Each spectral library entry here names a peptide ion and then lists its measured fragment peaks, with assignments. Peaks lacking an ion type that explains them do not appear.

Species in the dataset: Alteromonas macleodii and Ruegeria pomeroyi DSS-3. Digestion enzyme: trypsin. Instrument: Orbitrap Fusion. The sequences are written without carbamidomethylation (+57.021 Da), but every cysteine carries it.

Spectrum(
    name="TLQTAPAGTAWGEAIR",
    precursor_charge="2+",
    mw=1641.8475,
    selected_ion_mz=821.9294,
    masses=np.array([169.097, 173.092, 175.119, 185.128, 187.144, 197.128, 212.103, 215.139, 230.113, 242.149, 283.139, 301.150, 325.186, 343.197, 359.240, 398.200, 426.233, 444.244, 497.273, 515.283, 545.304, 556.282, 564.793, 705.860, 706.361, 731.378, 802.422, 903.465, 960.487, 1031.533, 1110.562, 1128.578, 1199.619, 1300.664, 1411.696]),
    heights=np.array([2, 6, 11, 2, 15, 2, 12, 9, 8, 6, 5, 2, 5, 8, 3, 1, 7, 4, 6, 2, 3, 2, 4, 2, 2, 4, 4, 3, 7, 4, 4, 100, 13, 15, 2]),
    assignment=["internal AP", "internal TA", "y1", "internal AI", "a2", "b2-H2O", "internal QT-H2O", "b2", "internal QT", "internal LQ", "internal QTA-H2O", "internal QTA", "b3-H2O", "b3", "y3", "internal QTAP", "b4-H2O", "b4", "b5-H2O", "b5", "y5", "y11-NH3++", "y11++", "y14-H2O++", "y14-H2O++ M+1", "y6", "y7", "y8", "y9", "y10", "y11-H2O", "y11", "y12", "y13", "y14-NH3"]
)
Estimated confidence: 99%

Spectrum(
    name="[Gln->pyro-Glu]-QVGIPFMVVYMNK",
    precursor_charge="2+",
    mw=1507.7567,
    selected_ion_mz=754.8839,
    masses=np.array([183.113, 211.108, 244.130, 261.156, 330.183, 353.218, 375.170, 376.169, 378.185, 381.213, 392.196, 475.238, 555.258, 564.780, 574.307, 654.325, 737.373, 884.440, 1031.506, 1128.552]),
    heights=np.array([15, 24, 10, 32, 7, 98, 6, 57, 5, 16, 9, 56, 59, 16, 40, 45, 20, 35, 15, 100]),
    assignment=["a2", "b2", "y2-NH3", "y2", "internal MVV", "a4", "y3-NH3", "internal PFM", "internal FMV", "b4", "y3", "internal PFMV", "y4", "y9++", "internal PFMVV", "y5", "internal PFMVVY", "y7", "y8", "y9"]
)
Estimated confidence: 99%

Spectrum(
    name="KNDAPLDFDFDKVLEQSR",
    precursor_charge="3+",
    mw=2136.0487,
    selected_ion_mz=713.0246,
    masses=np.array([158.092, 175.119, 226.118, 301.114, 326.171, 341.144, 390.210, 412.182, 429.211, 519.251, 561.300, 588.265, 632.337, 692.345, 731.404, 754.368, 854.929, 859.510, 890.452, 974.525, 1121.594, 1236.619, 1383.693, 1498.724]),
    heights=np.array([19, 91, 25, 15, 43, 15, 27, 14, 21, 33, 13, 20, 100, 14, 75, 21, 49, 31, 26, 18, 27, 20, 15, 17]),
    assignment=["y1-NH3", "y1", "b2-NH3", "internal NDA", "internal PLD", "b3-NH3", "y3", "b4-NH3", "b4", "y4", "y9++", "internal PLDFD", "y5", "y11++", "y6", "b7", "y14++", "y7", "y15++", "y8", "y9", "y10", "y11", "y12"]
)
Estimated confidence: 99%

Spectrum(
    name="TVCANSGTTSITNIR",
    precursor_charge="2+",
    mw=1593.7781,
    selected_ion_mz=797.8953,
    masses=np.array([158.092, 171.077, 173.128, 175.119, 186.086, 187.144, 189.087, 201.123, 202.082, 204.080, 215.139, 232.075, 260.106, 271.175, 288.203, 331.144, 343.143, 346.118, 361.154, 402.247, 414.178, 432.191, 433.149, 503.294, 616.380, 633.269, 688.828, 703.409, 789.390, 804.458, 905.503, 944.516, 962.525, 1031.540, 1049.560, 1145.588, 1146.584, 1163.600, 1216.618, 1217.617, 1234.636, 1377.646, 1394.670]),
    heights=np.array([4, 4, 100, 50, 2, 4, 4, 42, 5, 40, 4, 44, 8, 2, 17, 2, 3, 42, 34, 20, 3, 4, 9, 47, 20, 3, 9, 43, 3, 47, 34, 8, 79, 11, 78, 12, 26, 100, 4, 15, 61, 13, 55]),
    assignment=["y1-NH3", "internal TS-H2O", "a2", "y1", "internal AN", "internal IT-CO", "internal TS", "b2", "internal NS", "internal CA-CO", "internal IT", "internal CA", "internal VC", "y2-NH3", "y2", "internal VCA", "b3-H2O", "internal CAN", "b3", "y3", "b4-H2O", "b4", "internal CANS", "y4", "y5", "b6", "y13-H2O++", "y6", "precursor-NH3++", "y7", "y8", "y9-H2O", "y9", "y10-H2O", "y10", "y11-H2O", "y11-NH3", "y11", "y12-H2O", "y12-NH3", "y12", "y13-NH3", "y13"]
)
Estimated confidence: 99%